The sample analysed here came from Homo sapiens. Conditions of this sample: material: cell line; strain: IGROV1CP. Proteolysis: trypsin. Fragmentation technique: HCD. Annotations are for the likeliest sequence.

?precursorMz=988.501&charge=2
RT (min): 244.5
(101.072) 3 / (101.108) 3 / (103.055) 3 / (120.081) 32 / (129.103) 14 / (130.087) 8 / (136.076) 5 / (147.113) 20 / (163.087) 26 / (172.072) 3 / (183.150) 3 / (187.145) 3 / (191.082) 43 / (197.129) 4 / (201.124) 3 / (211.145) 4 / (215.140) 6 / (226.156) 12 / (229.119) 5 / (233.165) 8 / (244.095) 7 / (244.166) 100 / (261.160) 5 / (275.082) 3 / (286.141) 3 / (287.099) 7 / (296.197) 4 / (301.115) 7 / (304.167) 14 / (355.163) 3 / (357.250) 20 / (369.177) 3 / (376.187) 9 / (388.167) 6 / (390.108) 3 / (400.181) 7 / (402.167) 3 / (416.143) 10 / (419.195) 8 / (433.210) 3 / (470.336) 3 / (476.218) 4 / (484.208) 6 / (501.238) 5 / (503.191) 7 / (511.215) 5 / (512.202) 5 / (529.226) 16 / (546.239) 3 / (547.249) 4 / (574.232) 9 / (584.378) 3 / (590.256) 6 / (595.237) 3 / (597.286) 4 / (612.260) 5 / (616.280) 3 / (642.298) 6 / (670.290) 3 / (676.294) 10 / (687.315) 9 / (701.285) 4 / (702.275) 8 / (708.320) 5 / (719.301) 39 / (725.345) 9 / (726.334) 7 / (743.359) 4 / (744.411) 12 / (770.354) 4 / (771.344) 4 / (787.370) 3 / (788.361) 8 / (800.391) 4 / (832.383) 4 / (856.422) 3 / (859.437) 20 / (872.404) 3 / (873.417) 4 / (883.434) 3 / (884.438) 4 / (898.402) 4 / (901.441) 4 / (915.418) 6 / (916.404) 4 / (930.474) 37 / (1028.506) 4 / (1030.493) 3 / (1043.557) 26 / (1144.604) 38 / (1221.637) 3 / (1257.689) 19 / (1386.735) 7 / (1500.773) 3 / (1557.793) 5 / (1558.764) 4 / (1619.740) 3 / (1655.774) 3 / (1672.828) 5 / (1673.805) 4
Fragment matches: 147.113 -> y1, 244.166 -> y2, 357.250 -> y3, 470.336 -> y4, 584.378 -> y5, 744.411 -> y6, 859.437 -> y7, 930.474 -> y8, 1043.557 -> y9, 1144.604 -> y10, 1257.689 -> y11, 1386.735 -> y12, 1500.773 -> y13, 1557.793 -> y14, 1672.828 -> y15, 191.082 -> b1, 304.167 -> b2, 419.195 -> b3, 476.218 -> b4, 590.256 -> b5, 719.301 -> b6, 832.383 -> b7, 1619.740 -> b14, 129.103 -> y1-H2O, 130.087 -> y1-NH3, 226.156 -> y2-H2O, 701.285 -> b6-H2O, 702.275 -> b6-NH3, 915.418 -> b8-H2O, 916.404 -> b8-NH3, 1028.506 -> b9-H2O, 163.087 -> a1, 172.072 -> internal GN, 183.150 -> internal LP-CO, 187.145 -> internal LT-CO, 197.129 -> internal LT-H2O, 201.124 -> internal LD-CO, 211.145 -> internal LP, 215.140 -> internal LT, 229.119 -> internal LD, 244.095 -> internal NE, 275.082 -> internal C(cam)N, 286.141 -> internal LDG, 287.099 -> internal DGN, 301.115 -> internal GNE, 388.167 -> internal C(cam)NL, 390.108 -> internal DC(cam)N, 400.181 -> internal LDGN, 416.143 -> internal DGNE, 503.191 -> internal DC(cam)NL, 101.108 -> K immonium, 120.081 -> F immonium
Ranking:
* (carb)-FLDGNELTLADC(cam)NLLPK, probability 99%
PTMs: carbamylation on the N-terminus and carbamidomethylation on C12
Molecular formula: C86H138N22O29S
Monoisotopic mass: 1974.9721 Da
Order not shown by the fragments: none